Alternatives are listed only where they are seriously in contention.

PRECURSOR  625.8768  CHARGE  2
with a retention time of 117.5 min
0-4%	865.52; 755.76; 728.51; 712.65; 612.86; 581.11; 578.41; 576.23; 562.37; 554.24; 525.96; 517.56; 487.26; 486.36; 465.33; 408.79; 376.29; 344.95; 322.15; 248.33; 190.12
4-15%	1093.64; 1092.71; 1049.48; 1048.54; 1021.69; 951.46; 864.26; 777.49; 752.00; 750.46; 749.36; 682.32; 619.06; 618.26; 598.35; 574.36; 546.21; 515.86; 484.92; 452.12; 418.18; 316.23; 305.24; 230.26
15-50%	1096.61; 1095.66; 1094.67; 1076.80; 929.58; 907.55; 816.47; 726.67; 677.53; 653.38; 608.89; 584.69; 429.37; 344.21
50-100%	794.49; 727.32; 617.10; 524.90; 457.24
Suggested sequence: [TMT6plex]-NIPVYLFR
Confidence in the match: 99%
Error: +0.4 ppm
Bond coverage: 7 of 7
Protein match: Phosphoglucomutase (PAPYR_2084, A0ABQ8UQT0)
Residues: 118-125
Precursor neutral mass: 1249.739 Da
Termini: one end was not made by the enzyme
Order not fixed by the main ion series: none
Fragment assignments: 794.49 = y6; 617.10 = parent-H2O++; 457.24 = b2; 344.21 = b1; 816.47 = b5; 929.58 = b6; 429.37 = a2; 653.38 = b4; 1076.80 = b7; 907.55 = y7; 305.24 = y2-NH3; 418.18 = y3-NH3; 316.23 = a1; 598.35 = y4; 777.49 = y6-NH3; 554.24 = b3; 322.15 = y2

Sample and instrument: Sample organism: Paratrimastix pyriformis. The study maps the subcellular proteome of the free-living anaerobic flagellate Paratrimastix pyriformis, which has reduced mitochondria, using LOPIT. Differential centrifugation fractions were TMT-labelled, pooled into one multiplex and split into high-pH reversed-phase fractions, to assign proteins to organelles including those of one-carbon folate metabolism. Conditions of this sample: material: cells; tmt channels: differential centrifugation subcellular fractions (LOPIT). The sample was digested using trypsin. Fragment spectra were generated by CID and measured on Orbitrap Fusion. MS2 resolution: low (0.5 m/z tolerance).